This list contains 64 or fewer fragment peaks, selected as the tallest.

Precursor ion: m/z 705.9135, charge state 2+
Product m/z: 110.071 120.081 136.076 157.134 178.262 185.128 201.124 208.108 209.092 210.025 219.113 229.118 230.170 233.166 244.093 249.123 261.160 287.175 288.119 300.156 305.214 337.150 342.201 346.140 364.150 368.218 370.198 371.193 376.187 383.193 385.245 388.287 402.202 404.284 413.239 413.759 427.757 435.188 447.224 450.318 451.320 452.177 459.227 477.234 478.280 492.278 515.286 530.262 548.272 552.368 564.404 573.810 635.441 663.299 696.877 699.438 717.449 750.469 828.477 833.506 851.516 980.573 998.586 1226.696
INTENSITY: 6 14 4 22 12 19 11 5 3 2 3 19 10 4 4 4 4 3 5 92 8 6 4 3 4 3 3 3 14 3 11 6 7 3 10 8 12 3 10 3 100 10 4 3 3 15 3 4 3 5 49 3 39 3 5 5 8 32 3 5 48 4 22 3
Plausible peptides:
#1 AIDLFTDAIK(tmtpro) (99%)
PTMs: a TMTpro tag on K10; Calculated mass: 1409.8091 Da; Mass error: +2.4 ppm; Intensity explained: 74%; Bonds covered: 8 of 9; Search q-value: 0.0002; Protein: Hsc70-interacting protein (St13, Q99L47); Residues: 132-141; Taxon: Mus musculus; Order not shown by the fragments: A1-I2
Annotated peaks:
* 451.320 = y1
* 564.404 = y2
* 635.441 = y3
* 750.469 = y4
* 851.516 = y5
* 998.586 = y6
* 1226.696 = y8
* 185.128 = b2
* 300.156 = b3
* 413.239 = b4
* 833.506 = y5-H2O
* 980.573 = y6-H2O
* 157.134 = a2
* 385.245 = a4
* 201.124 = int(ID-CO)
* 229.118 = int(ID)
* 233.166 = int(LF-CO)
* 249.123 = int(FT)
* 261.160 = int(LF)
* 288.119 = int(TDA)
* 342.201 = int(IDL)
* 346.140 = int(FTD-H2O)
* 364.150 = int(FTD)
* 376.187 = int(DLF)
* 435.188 = int(FTDA)
* 477.234 = int(DLFT)
* 120.081 = imm(F)
* 305.214 = cleaved tag

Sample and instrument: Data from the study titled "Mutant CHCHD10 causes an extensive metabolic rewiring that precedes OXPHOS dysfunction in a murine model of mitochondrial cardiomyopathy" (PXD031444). This one is from Mus musculus. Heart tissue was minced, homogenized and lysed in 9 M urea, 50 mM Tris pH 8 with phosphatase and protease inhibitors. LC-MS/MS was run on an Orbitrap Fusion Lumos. Recorded for this sample: material: heart. Enzyme: trypsin. Instrument: Orbitrap Fusion Lumos, HCD.